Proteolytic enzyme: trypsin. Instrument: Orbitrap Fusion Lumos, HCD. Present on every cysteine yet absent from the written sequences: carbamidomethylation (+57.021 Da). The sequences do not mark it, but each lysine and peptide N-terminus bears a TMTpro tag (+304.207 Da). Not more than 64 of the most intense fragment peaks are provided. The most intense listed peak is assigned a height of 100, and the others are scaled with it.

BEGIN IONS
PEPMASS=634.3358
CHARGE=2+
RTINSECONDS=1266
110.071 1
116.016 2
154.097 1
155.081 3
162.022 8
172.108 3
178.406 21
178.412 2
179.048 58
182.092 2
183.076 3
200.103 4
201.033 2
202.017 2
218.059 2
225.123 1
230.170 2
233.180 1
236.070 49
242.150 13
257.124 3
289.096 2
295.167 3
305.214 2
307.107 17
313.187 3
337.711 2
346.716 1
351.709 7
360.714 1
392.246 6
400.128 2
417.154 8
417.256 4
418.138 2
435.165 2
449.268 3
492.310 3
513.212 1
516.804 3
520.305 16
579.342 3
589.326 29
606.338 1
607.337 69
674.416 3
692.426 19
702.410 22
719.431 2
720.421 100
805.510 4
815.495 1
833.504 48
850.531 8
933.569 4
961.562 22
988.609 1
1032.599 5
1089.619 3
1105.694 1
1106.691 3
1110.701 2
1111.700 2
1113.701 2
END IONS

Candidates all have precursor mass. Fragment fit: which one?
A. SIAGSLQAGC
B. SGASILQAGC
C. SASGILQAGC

B, that is, SGASILQAGC. Matched b and y ions: 10 for A, 13 for B and 11 for C.

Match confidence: secure
Peak labels: 720.421 = b5, 607.337 = b4, 179.048 = y1, 236.070 = y2, 833.504 = b6, 589.326 = b4-H2O, 702.410 = b5-H2O, 961.562 = b7, 692.426 = a5, 307.107 = y3, 520.305 = b3, 242.150 = internal LQ, 417.154 = y4-H2O, 392.246 = b1, 1032.599 = b8, 805.510 = a6, 200.103 = internal QA, 933.569 = a7, 449.268 = b2, 579.342 = a4, 313.187 = internal LQA, 172.108 = internal QA-CO, 1089.619 = b9, 257.124 = internal QAG, 492.310 = a3, 305.214 = tag ion, 218.059 = y2-H2O, 435.165 = y4, 418.138 = y4-NH3, 289.096 = y3-H2O, 815.495 = b6-H2O